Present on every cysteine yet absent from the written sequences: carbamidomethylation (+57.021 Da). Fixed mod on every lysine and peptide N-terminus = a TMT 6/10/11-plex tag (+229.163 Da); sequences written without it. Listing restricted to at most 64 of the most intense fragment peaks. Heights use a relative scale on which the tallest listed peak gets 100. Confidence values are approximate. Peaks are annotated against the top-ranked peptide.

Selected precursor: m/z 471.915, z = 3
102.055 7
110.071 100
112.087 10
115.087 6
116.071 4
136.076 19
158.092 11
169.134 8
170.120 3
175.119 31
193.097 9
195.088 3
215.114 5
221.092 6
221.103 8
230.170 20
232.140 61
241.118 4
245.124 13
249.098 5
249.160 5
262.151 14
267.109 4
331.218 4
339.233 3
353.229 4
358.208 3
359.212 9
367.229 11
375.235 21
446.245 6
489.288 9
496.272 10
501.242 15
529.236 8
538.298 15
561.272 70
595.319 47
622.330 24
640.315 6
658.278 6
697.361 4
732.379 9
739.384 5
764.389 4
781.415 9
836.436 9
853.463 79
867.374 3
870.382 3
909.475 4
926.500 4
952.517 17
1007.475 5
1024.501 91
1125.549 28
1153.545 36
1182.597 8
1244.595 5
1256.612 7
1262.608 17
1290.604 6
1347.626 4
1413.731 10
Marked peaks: 175.119 is y1, 232.140 is y2, 501.242 is y5, 853.463 is y8, 359.212 is b1, 446.245 is b2, 561.272 is b3, 1182.597 is b9, 158.092 is y1-NH3, 215.114 is y2-NH3, 836.436 is y8-NH3, 640.315 is b4-H2O, 739.384 is b5-H2O, 331.218 is a1, 1413.731 is p, 353.229 is internal PVR, 622.330 is internal PVRGPD, 102.055 is imm(E), 112.087 is imm(R-NH3), 230.170 is intact tag
Call: ESDPVRGPDGR
Confidence: 0.99
PTMs: only the fixed ones
Molecular formula: C55[13C]4H97N18[15N]O21
Explained intensity: 40%
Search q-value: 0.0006
Source protein: Serine protease inhibitor Kazal-type 5 (SPINK5, Q9NQ38)
Organism: Homo sapiens

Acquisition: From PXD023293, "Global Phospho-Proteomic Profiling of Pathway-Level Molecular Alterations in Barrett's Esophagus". The biological material was derived from Homo sapiens. Sample conditions: material: esophageal biopsy; multiplexed: Barrett's esophagus, paired adjacent normal and non-Barrett's control biopsies. Digestion protease: trypsin. Measured on Q Exactive HF-X. The peak lists were processed by MaxQuant, which moves fragments of known charge to their 1+ m/z.